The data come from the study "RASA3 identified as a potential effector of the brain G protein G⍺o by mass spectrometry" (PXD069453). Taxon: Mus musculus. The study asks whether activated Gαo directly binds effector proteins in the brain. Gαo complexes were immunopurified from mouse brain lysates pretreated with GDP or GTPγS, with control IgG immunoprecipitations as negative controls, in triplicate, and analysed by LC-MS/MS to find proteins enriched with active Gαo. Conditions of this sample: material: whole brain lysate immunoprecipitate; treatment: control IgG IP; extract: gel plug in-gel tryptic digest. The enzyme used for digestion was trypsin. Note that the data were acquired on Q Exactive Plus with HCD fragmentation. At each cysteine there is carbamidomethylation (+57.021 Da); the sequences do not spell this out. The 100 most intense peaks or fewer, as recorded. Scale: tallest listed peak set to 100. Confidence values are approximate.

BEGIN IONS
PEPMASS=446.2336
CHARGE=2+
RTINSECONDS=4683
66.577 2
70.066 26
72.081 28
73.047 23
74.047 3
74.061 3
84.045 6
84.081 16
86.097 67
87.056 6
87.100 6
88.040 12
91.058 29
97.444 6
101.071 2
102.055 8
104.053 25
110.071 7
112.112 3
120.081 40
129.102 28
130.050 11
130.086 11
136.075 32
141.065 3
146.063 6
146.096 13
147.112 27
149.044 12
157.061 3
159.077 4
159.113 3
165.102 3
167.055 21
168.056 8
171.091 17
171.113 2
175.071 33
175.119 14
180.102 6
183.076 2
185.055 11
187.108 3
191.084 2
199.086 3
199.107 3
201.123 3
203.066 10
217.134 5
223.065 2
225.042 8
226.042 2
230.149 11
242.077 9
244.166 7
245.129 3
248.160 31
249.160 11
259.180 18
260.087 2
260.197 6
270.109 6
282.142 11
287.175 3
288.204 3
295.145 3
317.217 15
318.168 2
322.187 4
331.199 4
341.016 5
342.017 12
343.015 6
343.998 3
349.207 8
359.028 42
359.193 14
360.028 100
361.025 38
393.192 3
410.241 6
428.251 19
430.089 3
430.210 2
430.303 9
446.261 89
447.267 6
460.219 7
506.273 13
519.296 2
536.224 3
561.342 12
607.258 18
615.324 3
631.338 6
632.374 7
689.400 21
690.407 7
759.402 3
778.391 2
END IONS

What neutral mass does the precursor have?
The m/z less the proton mass (1.00728), all multiplied by 2, is 890.453 Da.

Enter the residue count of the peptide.
The peptide has 9 residues.

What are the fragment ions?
{"86.097": "immonium L/I", "175.071": "a2", "129.102": "y1-18", "147.112": "y1", "104.053": "immonium M", "689.400": "y7", "84.081": "immonium K-17", "317.217": "y3", "88.040": "a1", "561.342": "y5", "130.086": "y1-17", "185.055": "b2-18", "203.066": "b2", "430.303": "y4", "242.077": "b3-18", "690.407": "y7 13C", "632.374": "y6", "260.197": "y2", "87.100": "immonium L/I 13C", "759.402": "y8-17", "260.087": "b3"}

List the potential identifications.
1. DSGAMLGLK (confidence 99%)

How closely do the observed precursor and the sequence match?
Using the theoretical m/z of 446.2339, one obtains an error of -0.6 ppm.

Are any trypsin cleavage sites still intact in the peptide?
Zero.

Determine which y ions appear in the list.
y1, y2, y3, y4, y5, y6 and y7.

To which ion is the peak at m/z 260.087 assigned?
The ion b3 accounts for m/z 260.087: the first 3 residues (DSG), charge 1+.